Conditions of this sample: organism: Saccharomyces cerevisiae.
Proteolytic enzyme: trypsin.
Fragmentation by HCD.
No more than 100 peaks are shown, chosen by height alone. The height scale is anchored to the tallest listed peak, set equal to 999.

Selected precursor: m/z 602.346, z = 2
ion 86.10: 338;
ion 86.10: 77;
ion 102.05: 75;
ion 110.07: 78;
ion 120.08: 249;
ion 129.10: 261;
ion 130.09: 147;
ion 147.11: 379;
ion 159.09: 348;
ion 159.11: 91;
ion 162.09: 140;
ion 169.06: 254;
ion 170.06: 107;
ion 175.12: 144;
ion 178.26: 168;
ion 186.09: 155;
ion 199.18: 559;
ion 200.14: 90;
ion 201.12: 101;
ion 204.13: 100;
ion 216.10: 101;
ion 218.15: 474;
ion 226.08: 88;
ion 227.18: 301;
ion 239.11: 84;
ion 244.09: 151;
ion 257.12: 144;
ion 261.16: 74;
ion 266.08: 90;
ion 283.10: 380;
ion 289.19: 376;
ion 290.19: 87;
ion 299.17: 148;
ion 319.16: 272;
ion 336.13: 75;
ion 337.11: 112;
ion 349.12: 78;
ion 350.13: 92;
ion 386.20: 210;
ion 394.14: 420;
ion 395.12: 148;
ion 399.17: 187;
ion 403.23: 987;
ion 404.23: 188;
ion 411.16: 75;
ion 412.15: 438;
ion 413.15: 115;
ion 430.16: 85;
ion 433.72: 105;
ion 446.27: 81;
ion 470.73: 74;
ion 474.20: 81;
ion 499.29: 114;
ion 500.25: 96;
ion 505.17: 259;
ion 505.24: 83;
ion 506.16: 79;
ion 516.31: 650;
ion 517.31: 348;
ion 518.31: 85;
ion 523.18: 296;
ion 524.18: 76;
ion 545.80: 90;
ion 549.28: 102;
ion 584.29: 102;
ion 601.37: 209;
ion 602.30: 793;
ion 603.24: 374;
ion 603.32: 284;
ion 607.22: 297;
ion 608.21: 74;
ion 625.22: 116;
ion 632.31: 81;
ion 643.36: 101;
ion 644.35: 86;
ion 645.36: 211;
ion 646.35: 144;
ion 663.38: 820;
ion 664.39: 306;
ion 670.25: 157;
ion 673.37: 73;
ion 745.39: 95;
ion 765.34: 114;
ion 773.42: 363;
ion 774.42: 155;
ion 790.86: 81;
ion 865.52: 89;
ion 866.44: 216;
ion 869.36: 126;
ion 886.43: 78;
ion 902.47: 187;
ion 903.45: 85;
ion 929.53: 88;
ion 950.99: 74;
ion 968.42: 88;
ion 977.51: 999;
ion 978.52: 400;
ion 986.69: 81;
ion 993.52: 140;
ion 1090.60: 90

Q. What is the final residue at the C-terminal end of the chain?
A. Arginine, written R.

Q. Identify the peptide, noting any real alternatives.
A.
  ILGFQQATGLR, probability 0.98

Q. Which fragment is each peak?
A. 175.12 is y1; 446.27 is y4; 645.36 is y6; 773.42 is y7; 977.51 is y9; 1090.60 is y10; 545.80 is y10^2; 227.18 is b2; 902.47 is y8-H2O; 903.45 is y8-NH3; 199.18 is a2; 86.10 is L/I immonium; 120.08 is F immonium; 978.52 is y9 iso1